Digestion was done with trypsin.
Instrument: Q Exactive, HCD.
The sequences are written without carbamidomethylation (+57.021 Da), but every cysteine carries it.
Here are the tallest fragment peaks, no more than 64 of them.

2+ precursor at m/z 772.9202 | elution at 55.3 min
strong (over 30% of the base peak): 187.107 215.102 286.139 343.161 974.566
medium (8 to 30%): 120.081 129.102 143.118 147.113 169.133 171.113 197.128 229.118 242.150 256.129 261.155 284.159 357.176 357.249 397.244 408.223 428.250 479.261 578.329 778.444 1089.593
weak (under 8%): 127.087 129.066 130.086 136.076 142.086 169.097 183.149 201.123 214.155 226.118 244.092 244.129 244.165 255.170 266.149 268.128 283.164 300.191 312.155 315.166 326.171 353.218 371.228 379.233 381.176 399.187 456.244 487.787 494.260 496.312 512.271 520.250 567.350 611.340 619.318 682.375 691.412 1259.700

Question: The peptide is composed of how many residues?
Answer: It contains 15 residues.

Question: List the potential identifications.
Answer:
#1 DVAGIDPVSLVAFNK [0.99]

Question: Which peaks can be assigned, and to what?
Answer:
immonium F 120.081
internal AG 129.066
y1-18 129.102
y1-17 130.086
internal VA-28 143.118
y1 147.113
internal PV-28 169.133
internal VA 171.113
a2 187.107
internal PV 197.128
internal SL 201.123
b2 215.102
internal ID 229.118
internal AGI 242.150
y2-17 244.129
y2 261.155
internal PVS-18 266.149
b3-18 268.128
internal PVS 284.159
b3 286.139
internal VSL 300.191
internal DPV 312.155
a4 315.166
internal IDP 326.171
b4 343.161
internal AGID 357.176
internal SLVA 371.228
internal PVSL 397.244
internal DPVS 399.187
y3 408.223
a5 428.250
b5 456.244
y4 479.261
y9^2 487.787
internal PVSLV 496.312
internal PVSLVA 567.350
y5 578.329
y6 691.412
y7 778.444
y9 974.566
y10 1089.593
y12 1259.700

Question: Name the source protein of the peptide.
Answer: Large ribosomal subunit protein uL4 (rplD, B6EPS6), residues 170 to 184.

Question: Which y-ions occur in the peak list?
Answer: y1, y2, y3, y4, y5, y6, y7, y9, y10 and y12.

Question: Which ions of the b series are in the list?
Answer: b2, b3, b4 and b5.

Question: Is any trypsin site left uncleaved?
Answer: No.